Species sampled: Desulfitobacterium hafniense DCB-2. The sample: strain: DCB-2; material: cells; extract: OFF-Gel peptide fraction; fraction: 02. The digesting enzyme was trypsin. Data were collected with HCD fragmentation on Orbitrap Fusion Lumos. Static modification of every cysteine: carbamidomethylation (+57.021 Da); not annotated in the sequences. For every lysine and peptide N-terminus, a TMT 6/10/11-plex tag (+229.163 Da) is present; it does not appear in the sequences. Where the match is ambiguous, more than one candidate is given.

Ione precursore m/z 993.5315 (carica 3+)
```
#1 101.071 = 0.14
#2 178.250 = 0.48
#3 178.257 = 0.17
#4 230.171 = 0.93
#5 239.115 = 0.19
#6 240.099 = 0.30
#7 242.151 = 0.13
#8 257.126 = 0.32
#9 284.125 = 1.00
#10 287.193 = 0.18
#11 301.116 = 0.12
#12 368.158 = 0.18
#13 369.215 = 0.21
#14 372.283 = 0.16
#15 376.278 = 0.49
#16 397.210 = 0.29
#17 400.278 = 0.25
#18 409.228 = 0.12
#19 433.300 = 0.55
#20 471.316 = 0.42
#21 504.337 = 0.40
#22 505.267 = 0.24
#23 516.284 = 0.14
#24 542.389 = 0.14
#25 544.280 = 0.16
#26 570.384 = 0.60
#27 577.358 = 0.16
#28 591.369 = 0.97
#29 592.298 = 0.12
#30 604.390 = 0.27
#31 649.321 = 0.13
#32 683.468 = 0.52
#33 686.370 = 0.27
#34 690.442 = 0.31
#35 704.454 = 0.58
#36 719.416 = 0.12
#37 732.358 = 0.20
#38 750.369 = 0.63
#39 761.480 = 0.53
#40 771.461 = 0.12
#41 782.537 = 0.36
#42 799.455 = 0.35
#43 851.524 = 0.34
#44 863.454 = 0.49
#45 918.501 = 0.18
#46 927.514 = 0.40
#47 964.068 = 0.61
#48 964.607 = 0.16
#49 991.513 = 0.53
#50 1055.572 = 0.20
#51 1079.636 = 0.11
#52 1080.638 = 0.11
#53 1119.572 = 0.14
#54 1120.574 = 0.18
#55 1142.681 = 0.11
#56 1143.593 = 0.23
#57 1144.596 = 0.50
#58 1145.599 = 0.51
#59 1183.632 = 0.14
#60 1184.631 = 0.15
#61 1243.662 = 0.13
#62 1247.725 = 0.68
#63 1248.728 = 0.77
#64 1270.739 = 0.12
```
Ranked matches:
1. M[Oxidation]GASGTLQQQIENGAPADLFISAGK (99%)
Elemental formula: C123[13C]8H214N32[15N]2O42S
Calculated monoisotopic mass: 2977.5585 Da
Mass error: +4.8 ppm
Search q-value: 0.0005
From protein: Molybdenum ABC transporter, periplasmic molybdate-binding protein (Dhaf_4560, B8FWR3)
Protein positions: 83-107
Protein's organism: Desulfitobacterium hafniense
Precursor neutral mass: 2977.573 Da
Explained peaks:
```
#1 101.071 = 0.14 = immonium Q
#2 178.250 = 0.48 = n/a
#3 178.257 = 0.17 = n/a
#4 230.171 = 0.93 = intact tag
#5 239.115 = 0.19 = n/a
#6 240.099 = 0.30 = n/a
#7 242.151 = 0.13 = n/a
#8 257.126 = 0.32 = n/a
#9 284.125 = 1.00 = internal PAD
#10 287.193 = 0.18 = n/a
#11 301.116 = 0.12 = internal ENG
#12 368.158 = 0.18 = n/a
#13 369.215 = 0.21 = n/a
#14 372.283 = 0.16 = n/a
#15 376.278 = 0.49 = y1+
#16 397.210 = 0.29 = internal PADL
#17 400.278 = 0.25 = n/a
#18 409.228 = 0.12 = n/a
#19 433.300 = 0.55 = y2+
#20 471.316 = 0.42 = n/a
#21 504.337 = 0.40 = y3+
#22 505.267 = 0.24 = b3+
#23 516.284 = 0.14 = n/a
#24 542.389 = 0.14 = n/a
#25 544.280 = 0.16 = internal PADLF
#26 570.384 = 0.60 = n/a
#27 577.358 = 0.16 = n/a
#28 591.369 = 0.97 = y4+
#29 592.298 = 0.12 = b4+
#30 604.390 = 0.27 = n/a
#31 649.321 = 0.13 = b5+
#32 683.468 = 0.52 = n/a
#33 686.370 = 0.27 = b6-CH4SO+
#34 690.442 = 0.31 = n/a
#35 704.454 = 0.58 = y5+
#36 719.416 = 0.12 = n/a
#37 732.358 = 0.20 = b6-H2O+
#38 750.369 = 0.63 = b6+
#39 761.480 = 0.53 = n/a
#40 771.461 = 0.12 = n/a
#41 782.537 = 0.36 = n/a
#42 799.455 = 0.35 = b7-CH4SO+
#43 851.524 = 0.34 = y6+
#44 863.454 = 0.49 = b7+
#45 918.501 = 0.18 = n/a
#46 927.514 = 0.40 = b8-CH4SO+
#47 964.068 = 0.61 = n/a
#48 964.607 = 0.16 = y7+
#49 991.513 = 0.53 = b8+
#50 1055.572 = 0.20 = b9-CH4SO+
#51 1079.636 = 0.11 = y8+
#52 1080.638 = 0.11 = y8+ M+1
#53 1119.572 = 0.14 = b9+
#54 1120.574 = 0.18 = b9+ M+1
#55 1142.681 = 0.11 = n/a
#56 1143.593 = 0.23 = n/a
#57 1144.596 = 0.50 = n/a
#58 1145.599 = 0.51 = n/a
#59 1183.632 = 0.14 = b10-CH4SO+
#60 1184.631 = 0.15 = b10-CH4SO+ M+1
#61 1243.662 = 0.13 = n/a
#62 1247.725 = 0.68 = y10+
#63 1248.728 = 0.77 = y10+ M+1
#64 1270.739 = 0.12 = n/a
```